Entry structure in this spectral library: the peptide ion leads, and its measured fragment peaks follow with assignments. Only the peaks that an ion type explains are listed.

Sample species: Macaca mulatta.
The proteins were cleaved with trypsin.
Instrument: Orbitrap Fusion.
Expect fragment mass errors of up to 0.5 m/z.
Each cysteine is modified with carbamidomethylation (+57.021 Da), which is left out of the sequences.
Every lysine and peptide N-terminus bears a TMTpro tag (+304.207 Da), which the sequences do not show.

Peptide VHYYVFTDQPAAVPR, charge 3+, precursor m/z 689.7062
1101.57 / 0.294 = y10+
954.36 / 0.317 = y9+
898.92 / 0.935 = b13++
867.36 / 0.241 = b4+
853.36 / 0.266 = y8+
848.94 / 0.319 = b12++
813.84 / 0.190 = b11++
738.39 / 0.316 = y7+
729.81 / 1.000 = b9++
665.78 / 0.594 = b8++
610.31 / 0.924 = y6+
607.85 / 0.233 = b7++
557.24 / 0.268 = b6++
541.31 / 0.231 = b2+
483.73 / 0.580 = b5++
434.19 / 0.326 = b4++
371.22 / 0.207 = y3+
352.64 / 0.193 = b3++
272.10 / 0.211 = y2+
Confidence in the match: secure, 99%

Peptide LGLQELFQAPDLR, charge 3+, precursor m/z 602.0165
1106.63 / 0.014 = b7+ M+1
1105.60 / 0.033 = b7+
958.57 / 0.193 = b6+
847.42 / 0.129 = y7+ M+1
846.42 / 0.380 = y7+
845.47 / 0.253 = b5+
830.38 / 0.012 = y7-NH3+ M+1
829.37 / 0.030 = y7-NH3+
815.38 / 0.026 = b12++
717.40 / 0.014 = b4+ M+1
716.45 / 0.048 = b4+
700.35 / 0.114 = y6+ M+1
699.36 / 0.399 = y6+
682.33 / 0.020 = y6-NH3+
652.85 / 1.000 = b9++
617.35 / 0.116 = b8++
589.35 / 0.011 = b3+ M+1
588.38 / 0.049 = b3+
571.30 / 0.488 = y5+
553.31 / 0.561 = b7++
500.29 / 0.641 = y4+
479.78 / 0.592 = b6++
423.78 / 0.102 = y7++
423.31 / 0.182 = b5++
288.23 / 0.029 = y2+
Confidence in the match: secure, 99%